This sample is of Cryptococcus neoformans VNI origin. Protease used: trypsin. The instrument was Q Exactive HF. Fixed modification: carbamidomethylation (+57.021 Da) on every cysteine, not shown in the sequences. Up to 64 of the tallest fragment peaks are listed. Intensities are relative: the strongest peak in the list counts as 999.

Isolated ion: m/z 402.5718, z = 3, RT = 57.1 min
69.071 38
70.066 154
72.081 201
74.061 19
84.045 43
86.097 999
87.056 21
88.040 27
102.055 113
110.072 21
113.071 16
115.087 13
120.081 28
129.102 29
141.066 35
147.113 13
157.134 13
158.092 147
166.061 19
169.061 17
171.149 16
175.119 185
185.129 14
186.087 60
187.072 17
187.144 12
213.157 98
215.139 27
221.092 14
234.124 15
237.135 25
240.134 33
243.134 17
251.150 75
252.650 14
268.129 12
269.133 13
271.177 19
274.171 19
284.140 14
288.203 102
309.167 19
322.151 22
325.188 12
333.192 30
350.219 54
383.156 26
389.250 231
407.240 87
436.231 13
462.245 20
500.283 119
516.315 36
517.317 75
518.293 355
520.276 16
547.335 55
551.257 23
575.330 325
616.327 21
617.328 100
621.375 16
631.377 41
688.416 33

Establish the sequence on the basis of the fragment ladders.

A precursor at m/z 402.5718 with charge 3+ means a neutral mass of 1204.694 Da.

The y-ion series, read from the C-terminus, with a start of 19.018 (water plus a proton):
y1 175.119: +156.101 = R
y2 288.203: +113.084 = L/I
y3 389.250: +101.047 = T
y4 518.293: +129.043 = E
y5 631.377: +113.084 = L/I
Step from the final y ion to the whole peptide (MH+): 574.32 = a gap that this step does not resolve

b series | from N-terminus | start H+ (1.007):
b2 251.150: +250.143 = tentatively H + L/I, order unknown
b3 350.219: +99.069 = V
b4 407.240: +57.021 = G
b6 575.330: +168.090 = tentatively A + P, order unknown
b7 688.416: +113.086 = L/I

The steps fix [250.143 Da]VG[168.090 Da]LETLR, where a mass stands for residues that they leave open. Any L could be I.

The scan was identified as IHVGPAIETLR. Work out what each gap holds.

250.143 = IH (calculated 250.143)
168.090 = PA (calculated 168.090)
The whole peptide comes to 1204.693 Da, against 1204.694 measured.

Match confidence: very high
Ions assigned: 70.066 = imm(P), 72.081 = imm(V), 74.061 = imm(T), 84.045 = imm(E-H2O), 86.097 = imm(L/I), 102.055 = imm(E), 110.072 = imm(H), 157.134 = internal AI-CO, 158.092 = y1-NH3, 175.119 = y1, 185.129 = internal AI, 187.144 = internal TL-CO, 215.139 = internal TL, 237.135 = internal HV, 243.134 = internal IE, 251.150 = b2, 252.650 = b5++, 271.177 = y2-NH3, 288.203 = y2, 325.188 = internal VGPA, 350.219 = b3, 389.250 = y3, 407.240 = b4, 500.283 = y4-H2O, 518.293 = y4, 547.335 = a6, 575.330 = b6, 631.377 = y5, 688.416 = b7